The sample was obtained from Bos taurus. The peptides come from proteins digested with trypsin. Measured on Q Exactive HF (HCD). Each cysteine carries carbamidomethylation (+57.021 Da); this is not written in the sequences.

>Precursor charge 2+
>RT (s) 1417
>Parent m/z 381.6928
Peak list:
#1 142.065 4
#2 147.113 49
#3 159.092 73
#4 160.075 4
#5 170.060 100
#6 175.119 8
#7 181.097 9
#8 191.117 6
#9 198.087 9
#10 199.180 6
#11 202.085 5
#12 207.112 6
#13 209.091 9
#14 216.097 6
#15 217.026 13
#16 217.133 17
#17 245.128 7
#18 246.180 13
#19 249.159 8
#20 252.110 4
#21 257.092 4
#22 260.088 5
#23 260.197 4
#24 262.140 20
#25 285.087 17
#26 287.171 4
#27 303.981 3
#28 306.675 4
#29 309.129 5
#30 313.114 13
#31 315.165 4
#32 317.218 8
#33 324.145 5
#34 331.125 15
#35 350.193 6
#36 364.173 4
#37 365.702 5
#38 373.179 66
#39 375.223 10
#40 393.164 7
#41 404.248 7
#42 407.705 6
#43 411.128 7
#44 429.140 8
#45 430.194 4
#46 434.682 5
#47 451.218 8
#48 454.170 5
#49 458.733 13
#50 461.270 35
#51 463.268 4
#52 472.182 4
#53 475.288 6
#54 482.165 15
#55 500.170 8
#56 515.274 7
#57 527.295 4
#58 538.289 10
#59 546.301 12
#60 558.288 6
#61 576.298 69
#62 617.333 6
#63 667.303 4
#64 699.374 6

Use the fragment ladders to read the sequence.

Charge 2+ and m/z 381.6928 put the neutral mass of the precursor at 761.371 Da.

y ions, from the C-terminus, starting at water plus a proton (19.018):
y1 147.113: +128.095 = K
y2 246.180: +99.067 = V
y3 317.218: +71.038 = A
y4 404.248: +87.030 = S
y5 461.270: +57.022 = G
y6 576.298: +115.028 = D
From the last y ion to the whole peptide (MH+): 186.08 = W

WDGSAVK is the matched peptide, and its calculated mass is 761.371 Da.

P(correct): 0.99
Peak labels: 159.092 = immonium W, 576.298 = y6, 373.179 = parent-NH3²⁺, 147.113 = y1, 461.270 = y5, 331.125 = int(DGSA), 246.180 = y2, 198.087 = int(GSA-H2O), 317.218 = y3, 404.248 = y4, 558.288 = y6-H2O, 216.097 = int(GSA), 260.088 = int(DGS), 315.165 = int(GSAV)